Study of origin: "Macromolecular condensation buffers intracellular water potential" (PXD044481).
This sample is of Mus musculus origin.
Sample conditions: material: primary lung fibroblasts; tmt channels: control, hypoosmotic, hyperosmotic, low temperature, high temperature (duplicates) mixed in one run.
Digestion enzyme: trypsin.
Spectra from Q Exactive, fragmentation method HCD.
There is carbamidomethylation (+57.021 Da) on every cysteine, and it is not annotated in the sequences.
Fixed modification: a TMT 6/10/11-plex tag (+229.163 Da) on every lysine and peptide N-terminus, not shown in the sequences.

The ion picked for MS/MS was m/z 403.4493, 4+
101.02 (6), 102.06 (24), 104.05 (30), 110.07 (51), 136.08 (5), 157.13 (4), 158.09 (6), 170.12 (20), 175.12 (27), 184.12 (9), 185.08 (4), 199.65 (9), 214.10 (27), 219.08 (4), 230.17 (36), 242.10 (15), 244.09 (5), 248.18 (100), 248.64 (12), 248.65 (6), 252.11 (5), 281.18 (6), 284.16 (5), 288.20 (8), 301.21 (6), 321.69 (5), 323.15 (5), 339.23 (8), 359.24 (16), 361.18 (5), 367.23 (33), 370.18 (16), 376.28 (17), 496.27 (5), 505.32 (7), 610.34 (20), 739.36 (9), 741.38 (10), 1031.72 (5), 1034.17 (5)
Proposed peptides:
#1 HEAGDMMGGHAIR: almost certain
Theoretical neutral mass: 1609.7656 Da | Bonds covered: 10 of 12 | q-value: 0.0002 | Organism: Mus musculus | Order not shown by the fragments: G4-D5
Fragment ions:
102.06,E immonium
104.05,M immonium
110.07,H immonium
158.09,y1-NH3
175.12,y1
184.12,b1^2
230.17,cleaved tag
244.09,internal AGD
248.64,b2^2
248.65,y4^2
252.11,internal GGH
284.16,b3^2
288.20,y2
323.15,internal GGHA
339.23,a1
359.24,y3
361.18,b5-H2O^2
367.23,b1
370.18,b5^2
496.27,b2
610.34,y6
739.36,b5
741.38,y7